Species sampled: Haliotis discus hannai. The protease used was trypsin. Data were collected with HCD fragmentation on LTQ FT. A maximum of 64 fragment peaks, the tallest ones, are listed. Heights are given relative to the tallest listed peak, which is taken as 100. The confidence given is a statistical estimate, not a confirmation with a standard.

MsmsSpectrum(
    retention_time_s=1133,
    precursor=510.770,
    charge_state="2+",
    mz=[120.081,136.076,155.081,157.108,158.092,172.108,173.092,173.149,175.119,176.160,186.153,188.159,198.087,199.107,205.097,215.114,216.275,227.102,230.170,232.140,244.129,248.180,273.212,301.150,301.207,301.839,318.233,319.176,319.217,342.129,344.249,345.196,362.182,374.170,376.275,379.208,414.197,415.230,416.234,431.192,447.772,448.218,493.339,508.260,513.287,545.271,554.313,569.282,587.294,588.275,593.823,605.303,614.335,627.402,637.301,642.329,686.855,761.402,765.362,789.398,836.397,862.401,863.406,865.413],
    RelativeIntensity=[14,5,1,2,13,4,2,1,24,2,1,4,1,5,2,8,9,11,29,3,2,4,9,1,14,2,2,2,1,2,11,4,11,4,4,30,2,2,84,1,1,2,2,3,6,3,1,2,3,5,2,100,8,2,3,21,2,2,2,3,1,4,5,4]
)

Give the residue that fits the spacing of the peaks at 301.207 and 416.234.
Gap 115.027: aspartate (D), residue mass 115.027.

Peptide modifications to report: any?
Yes. Reportable: a TMT 6/10/11-plex tag on the N-terminus.

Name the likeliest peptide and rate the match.
[TMT6plex]-ADPEFGR
Confidence in the match: confident

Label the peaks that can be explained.
m/z 120.081: imm(F)
m/z 157.108: y1-H2O
m/z 158.092: y1-NH3
m/z 175.119: y1
m/z 199.107: internal PE-CO
m/z 205.097: internal FG
m/z 215.114: y2-NH3
m/z 227.102: internal PE
m/z 230.170: whole tag
m/z 232.140: y2
m/z 273.212: a1
m/z 301.207: b1
m/z 342.129: internal DPE
m/z 362.182: y3-NH3
m/z 374.170: internal PEF
m/z 379.208: y3
m/z 416.234: b2
m/z 431.192: internal PEFG
m/z 513.287: b3
m/z 587.294: y5-H2O
m/z 588.275: y5-NH3
m/z 605.303: y5
m/z 614.335: a4
m/z 642.329: b4
m/z 761.402: a5
m/z 789.398: b5